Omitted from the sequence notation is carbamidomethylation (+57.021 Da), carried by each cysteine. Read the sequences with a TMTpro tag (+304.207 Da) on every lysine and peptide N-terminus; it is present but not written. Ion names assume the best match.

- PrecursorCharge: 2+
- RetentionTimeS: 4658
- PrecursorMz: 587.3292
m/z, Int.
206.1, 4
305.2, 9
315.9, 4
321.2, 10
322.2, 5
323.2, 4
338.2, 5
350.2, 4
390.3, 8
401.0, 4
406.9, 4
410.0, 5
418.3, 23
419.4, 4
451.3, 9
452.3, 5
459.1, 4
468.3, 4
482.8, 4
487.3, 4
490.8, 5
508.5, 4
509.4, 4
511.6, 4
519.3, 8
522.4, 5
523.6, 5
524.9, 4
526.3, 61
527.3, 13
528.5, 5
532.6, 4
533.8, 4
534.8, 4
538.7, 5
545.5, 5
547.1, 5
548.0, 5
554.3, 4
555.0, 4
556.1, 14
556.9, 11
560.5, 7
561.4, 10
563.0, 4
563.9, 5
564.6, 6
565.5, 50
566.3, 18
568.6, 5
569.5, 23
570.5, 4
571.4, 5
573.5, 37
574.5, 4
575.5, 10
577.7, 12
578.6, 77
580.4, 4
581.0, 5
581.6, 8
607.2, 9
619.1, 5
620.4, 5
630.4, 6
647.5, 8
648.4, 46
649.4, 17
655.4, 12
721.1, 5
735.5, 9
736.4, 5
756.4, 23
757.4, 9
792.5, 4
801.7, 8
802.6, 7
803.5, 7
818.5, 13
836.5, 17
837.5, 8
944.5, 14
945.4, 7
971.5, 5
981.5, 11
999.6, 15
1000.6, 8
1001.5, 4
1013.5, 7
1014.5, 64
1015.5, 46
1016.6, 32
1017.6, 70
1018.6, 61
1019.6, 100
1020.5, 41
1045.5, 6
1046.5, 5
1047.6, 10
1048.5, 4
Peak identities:
338.2: y2+
526.3: y4+
655.4: y5+
756.4: y6+
418.3: b1+
519.3: b2+
648.4: b3+
735.5: b4+
836.5: b5+
999.6: b6+
321.2: y2-NH3+
630.4: b3-H2O+
818.5: b5-H2O+
981.5: b6-H2O+
390.3: a1+
620.4: a3+
578.6: precursor-H2O++
419.4: b1+ isotope
527.3: y4+ isotope
649.4: b3+ isotope
736.4: b4+ isotope
757.4: y6+ isotope
837.5: b5+ isotope
1000.6: b6+ isotope
Proposed peptides:
#1 LTESTYR | 99%
Mods: only the fixed ones
Error: +6.5 ppm

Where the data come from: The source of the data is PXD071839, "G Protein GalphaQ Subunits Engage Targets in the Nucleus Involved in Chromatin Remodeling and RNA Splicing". The sample material stems from Homo sapiens. The sample: strain: HEK293A; material: cells; extract: streptavidin pulldown of biotinylated proteins; multiplexed conditions: Galphaq(Q209L)-TurboID, Galphaq(wild type)-TurboID, TurboID-CaaX control. Digest: trypsin. How were the spectra acquired? On Orbitrap Fusion, using CID. Low-resolution MS/MS; allow 0.5 m/z on fragment masses.